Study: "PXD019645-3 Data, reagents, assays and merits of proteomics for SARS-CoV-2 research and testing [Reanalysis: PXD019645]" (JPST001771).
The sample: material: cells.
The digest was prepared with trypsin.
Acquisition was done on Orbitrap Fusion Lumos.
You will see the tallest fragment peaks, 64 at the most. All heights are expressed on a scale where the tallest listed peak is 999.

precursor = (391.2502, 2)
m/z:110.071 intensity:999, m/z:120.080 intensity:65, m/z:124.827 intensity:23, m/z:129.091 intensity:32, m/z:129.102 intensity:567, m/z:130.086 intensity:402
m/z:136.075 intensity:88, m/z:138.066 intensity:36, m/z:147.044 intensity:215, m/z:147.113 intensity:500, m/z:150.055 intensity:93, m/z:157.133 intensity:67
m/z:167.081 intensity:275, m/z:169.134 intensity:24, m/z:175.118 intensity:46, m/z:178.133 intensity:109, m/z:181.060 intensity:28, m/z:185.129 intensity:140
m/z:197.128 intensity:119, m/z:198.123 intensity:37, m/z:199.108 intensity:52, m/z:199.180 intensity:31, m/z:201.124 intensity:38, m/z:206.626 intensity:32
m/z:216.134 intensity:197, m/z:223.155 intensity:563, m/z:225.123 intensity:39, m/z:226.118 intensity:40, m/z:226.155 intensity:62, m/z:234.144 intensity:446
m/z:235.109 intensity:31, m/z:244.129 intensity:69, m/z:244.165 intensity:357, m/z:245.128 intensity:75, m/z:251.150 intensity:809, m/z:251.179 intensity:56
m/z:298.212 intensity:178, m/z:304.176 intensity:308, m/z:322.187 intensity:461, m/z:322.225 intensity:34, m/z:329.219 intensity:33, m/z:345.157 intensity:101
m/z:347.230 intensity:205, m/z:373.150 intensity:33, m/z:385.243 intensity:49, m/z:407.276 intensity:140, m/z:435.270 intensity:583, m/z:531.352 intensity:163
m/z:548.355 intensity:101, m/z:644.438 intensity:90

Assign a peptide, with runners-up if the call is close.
{"HLAILSK": "high, 99%"}

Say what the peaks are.
110.071 (imm H), 129.102 (y_1-18), 130.086 (y_1-17), 147.113 (y_1), 157.133 (int(LA-28)), 185.129 (int(LA)), 201.124 (int(LS)), 216.134 (y_2-18), 223.155 (a_2), 234.144 (y_2), 251.150 (b_2), 298.212 (int(LAI)), 304.176 (b_3-18), 322.187 (b_3), 329.219 (y_3-18), 347.230 (y_3), 385.243 (int(AILS)), 407.276 (a_4), 435.270 (b_4), 531.352 (y_5), 548.355 (b_5), 644.438 (y_6)

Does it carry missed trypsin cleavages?
Missed cleavages: none.

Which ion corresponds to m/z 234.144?
The peak at m/z 234.144 is y_2: the last 2 residues (SK), charge 1+.

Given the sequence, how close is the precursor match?
With a calculated m/z of 391.2502, the error comes to +0.1 ppm.